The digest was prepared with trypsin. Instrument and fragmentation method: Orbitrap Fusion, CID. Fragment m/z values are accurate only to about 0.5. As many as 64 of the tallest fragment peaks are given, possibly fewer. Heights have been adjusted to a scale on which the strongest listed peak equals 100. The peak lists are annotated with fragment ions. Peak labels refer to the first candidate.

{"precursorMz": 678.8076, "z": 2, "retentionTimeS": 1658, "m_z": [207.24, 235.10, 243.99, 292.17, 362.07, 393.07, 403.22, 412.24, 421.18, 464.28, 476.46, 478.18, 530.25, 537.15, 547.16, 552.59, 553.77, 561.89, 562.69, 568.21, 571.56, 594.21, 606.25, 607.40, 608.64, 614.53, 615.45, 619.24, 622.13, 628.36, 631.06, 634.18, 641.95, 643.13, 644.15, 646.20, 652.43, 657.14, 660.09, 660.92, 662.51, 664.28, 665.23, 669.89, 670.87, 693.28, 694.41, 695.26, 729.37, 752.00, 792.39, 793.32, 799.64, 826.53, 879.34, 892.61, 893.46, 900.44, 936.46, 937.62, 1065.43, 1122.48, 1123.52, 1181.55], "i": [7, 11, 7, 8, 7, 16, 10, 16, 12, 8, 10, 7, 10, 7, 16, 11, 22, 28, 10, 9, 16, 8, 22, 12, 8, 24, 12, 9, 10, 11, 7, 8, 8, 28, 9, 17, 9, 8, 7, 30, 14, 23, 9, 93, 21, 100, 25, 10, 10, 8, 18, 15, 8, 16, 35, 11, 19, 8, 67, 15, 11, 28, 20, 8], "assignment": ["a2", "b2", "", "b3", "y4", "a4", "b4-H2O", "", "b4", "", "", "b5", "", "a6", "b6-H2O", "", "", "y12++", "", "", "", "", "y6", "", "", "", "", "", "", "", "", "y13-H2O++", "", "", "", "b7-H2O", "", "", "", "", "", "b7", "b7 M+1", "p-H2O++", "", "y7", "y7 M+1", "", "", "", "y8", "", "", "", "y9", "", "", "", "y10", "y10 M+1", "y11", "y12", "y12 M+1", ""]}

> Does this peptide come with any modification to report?
Nope.

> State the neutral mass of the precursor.
A neutral mass of 1355.601 Da follows from (m/z − 1.00728) × 2.

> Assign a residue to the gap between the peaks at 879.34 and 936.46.
Spacing 57.12 -> glycine (G), residue mass 57.02.

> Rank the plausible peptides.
{"AYGEGSVSDESAGK": "firm, 99%"}

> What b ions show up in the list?
b2, b3, b4, b5 and b7.

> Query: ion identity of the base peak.
m/z 693.28 is assigned as y7, that is, the last 7 residues (SDESAGK), charge 1+.

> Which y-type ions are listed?
y4, y6, y7, y8, y9, y10, y11 and y12.